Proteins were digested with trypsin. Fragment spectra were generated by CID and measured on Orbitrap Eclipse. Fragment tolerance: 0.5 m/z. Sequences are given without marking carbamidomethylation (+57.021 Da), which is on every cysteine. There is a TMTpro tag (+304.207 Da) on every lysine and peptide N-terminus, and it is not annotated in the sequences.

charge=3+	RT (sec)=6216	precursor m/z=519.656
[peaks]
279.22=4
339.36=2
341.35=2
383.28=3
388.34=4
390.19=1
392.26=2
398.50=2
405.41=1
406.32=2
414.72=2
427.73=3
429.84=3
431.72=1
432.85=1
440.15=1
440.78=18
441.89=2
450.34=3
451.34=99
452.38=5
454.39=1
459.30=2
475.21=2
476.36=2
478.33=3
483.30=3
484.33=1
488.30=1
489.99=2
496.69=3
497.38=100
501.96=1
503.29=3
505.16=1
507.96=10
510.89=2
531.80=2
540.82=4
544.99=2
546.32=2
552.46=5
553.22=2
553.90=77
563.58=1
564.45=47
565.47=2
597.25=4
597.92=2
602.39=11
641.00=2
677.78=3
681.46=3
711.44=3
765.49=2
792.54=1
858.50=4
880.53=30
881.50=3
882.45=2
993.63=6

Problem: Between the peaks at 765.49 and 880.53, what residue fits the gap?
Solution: Gap: 115.04 | Match: aspartate (D) | Residue mass: 115.03

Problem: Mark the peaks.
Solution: 451.34 y1 +K, 564.45 y2 +L, 339.36 y3++ +L, 792.54 y4 +D, 478.33 y5++ +Y, 503.29 b2 +TP, 602.39 b3 +V, 765.49 b4 +Y, 383.28 b4++, 880.53 b5 +D, 440.78 b5++, 993.63 b6 +L, 497.38 b6++, 553.90 b7++ +L, 452.38 y1 13C, 565.47 y2 13C, 881.50 b5 13C

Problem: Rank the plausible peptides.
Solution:
1. TPVYDLLK - 99%

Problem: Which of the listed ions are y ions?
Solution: y1, y2, y3, y4 and y5.

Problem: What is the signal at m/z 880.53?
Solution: What appears at m/z 880.53 is b5, namely the first 5 residues (TPVYD), charge 1+.

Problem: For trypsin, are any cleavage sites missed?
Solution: There are none.